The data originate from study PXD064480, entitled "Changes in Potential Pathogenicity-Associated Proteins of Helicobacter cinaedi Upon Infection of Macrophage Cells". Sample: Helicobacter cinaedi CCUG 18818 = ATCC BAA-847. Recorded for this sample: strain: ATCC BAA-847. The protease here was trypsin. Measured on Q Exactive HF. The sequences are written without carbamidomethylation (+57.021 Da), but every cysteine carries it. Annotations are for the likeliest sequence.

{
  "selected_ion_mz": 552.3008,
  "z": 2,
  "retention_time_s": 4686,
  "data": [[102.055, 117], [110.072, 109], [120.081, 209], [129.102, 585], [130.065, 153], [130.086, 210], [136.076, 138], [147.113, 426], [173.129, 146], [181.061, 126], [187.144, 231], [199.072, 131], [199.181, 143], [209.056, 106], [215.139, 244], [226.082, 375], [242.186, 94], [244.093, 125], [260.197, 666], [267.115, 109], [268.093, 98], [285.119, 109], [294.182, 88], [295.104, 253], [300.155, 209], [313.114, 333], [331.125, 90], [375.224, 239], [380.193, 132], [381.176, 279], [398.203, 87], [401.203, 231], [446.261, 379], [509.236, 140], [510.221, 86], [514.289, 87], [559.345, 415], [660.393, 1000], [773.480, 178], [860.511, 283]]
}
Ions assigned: 147.11 = y(1), 260.20 = y(2), 375.22 = y(3), 446.26 = y(4), 559.35 = y(5), 660.39 = y(6), 773.48 = y(7), 860.51 = y(8), 244.09 = b(2), 331.13 = b(3), 129.10 = y(1)-H2O, 130.09 = y(1)-NH3, 242.19 = y(2)-H2O, 226.08 = b(2)-H2O, 313.11 = b(3)-H2O, 102.06 = a(1), 187.14 = internal LT-CO, 215.14 = internal LT, 300.16 = internal LAD, 401.20 = internal TLAD
Peptide: ENSLTLADLK 0.99
Formula: C47H82N12O18 | Monoisotopic mass: 1102.5870 Da | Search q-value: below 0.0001 | Source protein: Type III restriction enzyme, res subunit (HCBAA847_2192, A0AAI8MKW2) | Residues: 177-186